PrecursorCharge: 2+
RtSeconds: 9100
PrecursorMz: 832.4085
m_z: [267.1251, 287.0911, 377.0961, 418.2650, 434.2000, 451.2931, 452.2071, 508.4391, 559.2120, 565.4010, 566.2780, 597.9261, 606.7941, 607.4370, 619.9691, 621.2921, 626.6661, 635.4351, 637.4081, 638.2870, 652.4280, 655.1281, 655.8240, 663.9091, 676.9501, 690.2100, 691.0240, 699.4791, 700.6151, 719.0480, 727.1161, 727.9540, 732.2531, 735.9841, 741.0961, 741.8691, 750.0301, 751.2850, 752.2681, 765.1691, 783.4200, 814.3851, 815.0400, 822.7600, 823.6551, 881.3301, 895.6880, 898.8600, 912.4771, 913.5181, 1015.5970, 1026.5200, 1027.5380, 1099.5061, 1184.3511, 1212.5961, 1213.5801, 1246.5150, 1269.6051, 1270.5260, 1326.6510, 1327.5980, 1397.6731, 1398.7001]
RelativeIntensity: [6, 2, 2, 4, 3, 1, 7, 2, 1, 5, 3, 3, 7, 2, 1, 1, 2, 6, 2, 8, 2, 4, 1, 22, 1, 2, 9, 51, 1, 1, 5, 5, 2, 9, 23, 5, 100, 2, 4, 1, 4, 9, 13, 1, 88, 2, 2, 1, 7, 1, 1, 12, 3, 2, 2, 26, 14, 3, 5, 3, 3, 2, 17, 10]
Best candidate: [TMTpro]-LFSMENWGGATF [near certain, 99%]
Chemical formula: C71[13C]7H111N15[15N]2O21S
Calculated monoisotopic mass: 1662.8037 Da
Precursor mass error: -0.7 ppm
Backbone bonds with an ion: 8 of 11
Protein match: Pyruvate carboxylase, mitochondrial (PC, P11498)
Location: 601-612
Termini: one end was not made by the enzyme
Residues the ladder does not order: F2-M4, T11-F12
Annotated peaks: 267.13 (y2 +TF) | 452.21 (y5 +GGA) | 638.29 (y6 +W) | 1246.52 (y11) | 783.42 (b4) | 912.48 (b5 +E) | 1026.52 (b6 +N) | 1212.60 (b7 +W) | 1269.61 (b8 +G) | 1326.65 (b9 +G) | 1397.67 (b10 +A) | 434.20 (y5-H2O) | 1027.54 (b6 13C) | 1213.58 (b7 13C)

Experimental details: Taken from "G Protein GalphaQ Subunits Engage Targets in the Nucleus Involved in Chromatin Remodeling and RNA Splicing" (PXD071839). The sample material stems from Homo sapiens. The digesting enzyme was trypsin. Precursors were fragmented using CID; instrument: Orbitrap Fusion.